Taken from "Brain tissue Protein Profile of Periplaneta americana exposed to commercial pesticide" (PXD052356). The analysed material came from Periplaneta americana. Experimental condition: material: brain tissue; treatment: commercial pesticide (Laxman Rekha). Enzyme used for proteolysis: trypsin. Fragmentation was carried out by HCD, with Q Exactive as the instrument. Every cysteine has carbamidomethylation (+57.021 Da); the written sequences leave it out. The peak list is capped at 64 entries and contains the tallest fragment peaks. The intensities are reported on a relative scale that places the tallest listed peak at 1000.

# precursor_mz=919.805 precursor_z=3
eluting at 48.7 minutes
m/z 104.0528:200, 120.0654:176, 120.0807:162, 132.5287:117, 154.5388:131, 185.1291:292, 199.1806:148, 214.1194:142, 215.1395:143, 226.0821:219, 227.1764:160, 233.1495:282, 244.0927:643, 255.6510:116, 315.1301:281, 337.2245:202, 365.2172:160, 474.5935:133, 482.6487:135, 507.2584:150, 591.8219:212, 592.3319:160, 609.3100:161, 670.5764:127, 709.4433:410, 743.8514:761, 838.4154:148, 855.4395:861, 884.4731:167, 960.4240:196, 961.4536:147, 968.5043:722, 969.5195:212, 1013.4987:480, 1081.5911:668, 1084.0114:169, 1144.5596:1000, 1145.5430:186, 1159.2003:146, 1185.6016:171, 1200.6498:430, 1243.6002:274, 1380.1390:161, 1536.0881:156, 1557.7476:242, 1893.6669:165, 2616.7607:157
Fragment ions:
ion	m/z
y1 +T	120.0654
y2 +L	233.1495
y11	1200.6498
b2 +LA	185.1291
b8	884.4731
b9 +E	1013.4987
b9 2+	507.2584
b10 +M	1144.5596
b11 +V	1243.6002
b13 2+ +NE	743.8514
b14 +A	1557.7476
y2-H2O	215.1395
b5-NH3 2+	255.6510
NEA internal	315.1301
PGPI internal	365.2172
immonium M	104.0528
immonium F	120.0807
Shortlist:
#1 LAVDKELDEMVNEAPGPINFTQLLT	highly likely
Modifications: none
Formula: C122H197N29O41S
Calculated monoisotopic mass: 2756.3942 Da
Share of listed intensity explained: 42%
Observed mass: 2756.393 Da